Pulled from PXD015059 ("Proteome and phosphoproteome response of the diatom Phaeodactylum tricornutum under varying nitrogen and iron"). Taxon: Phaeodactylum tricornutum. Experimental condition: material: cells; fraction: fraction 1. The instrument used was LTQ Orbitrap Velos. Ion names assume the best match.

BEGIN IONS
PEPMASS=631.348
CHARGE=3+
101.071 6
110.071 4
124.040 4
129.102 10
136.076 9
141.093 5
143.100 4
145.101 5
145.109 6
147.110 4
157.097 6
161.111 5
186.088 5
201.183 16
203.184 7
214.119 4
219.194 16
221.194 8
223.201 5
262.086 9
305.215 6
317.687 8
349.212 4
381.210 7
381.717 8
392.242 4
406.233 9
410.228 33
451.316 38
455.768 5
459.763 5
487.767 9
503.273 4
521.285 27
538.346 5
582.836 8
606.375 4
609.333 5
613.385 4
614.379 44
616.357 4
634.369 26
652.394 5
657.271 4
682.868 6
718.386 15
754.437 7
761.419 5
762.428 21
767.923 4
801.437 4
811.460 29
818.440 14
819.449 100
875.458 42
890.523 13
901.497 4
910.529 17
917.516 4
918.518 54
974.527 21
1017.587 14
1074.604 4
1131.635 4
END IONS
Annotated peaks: 451.32 -> y(1) +K[iTRAQ8plex], 614.38 -> y(2) +Y, 761.42 -> y(3) +M[Oxidation], 381.21 -> y(3)++, 818.44 -> y(4) +G, 875.46 -> y(5) +G, 974.53 -> y(6) +V, 487.77 -> y(6)++, 392.24 -> b(1) +[iTRAQ8plex]-S, 521.29 -> b(2) +E, 634.37 -> b(3) +L, 762.43 -> b(4) +Q, 819.45 -> b(5) +G, 918.52 -> b(6) +V, 1017.59 -> b(7) +V, 1074.60 -> b(8) +G, 1131.64 -> b(9) +G, 349.21 -> y(3)-CH4SO++, 754.44 -> y(4)-CH4SO, 811.46 -> y(5)-CH4SO, 910.53 -> y(6)-CH4SO, 455.77 -> y(6)-CH4SO++, 503.27 -> b(2)-H2O, 616.36 -> b(3)-H2O, 801.44 -> b(5)-H2O, 901.50 -> b(6)-NH3, 606.38 -> a(3), 890.52 -> a(6), 129.10 -> internal GV-CO, 157.10 -> internal GV, 186.09 -> internal QG, 214.12 -> internal VGG, 262.09 -> internal GGM[Oxidation], 101.07 -> imm. Q, 136.08 -> imm. Y, 305.22 -> whole tag
Ranking: {"[iTRAQ8plex]-SELQGVVGGM[Oxidation]YK[iTRAQ8plex]": 0.99}
Elemental formula: C69[13C]14H138N20[15N]2O25S
Theoretical neutral mass: 1891.0335 Da
Observed mass: 1891.022 Da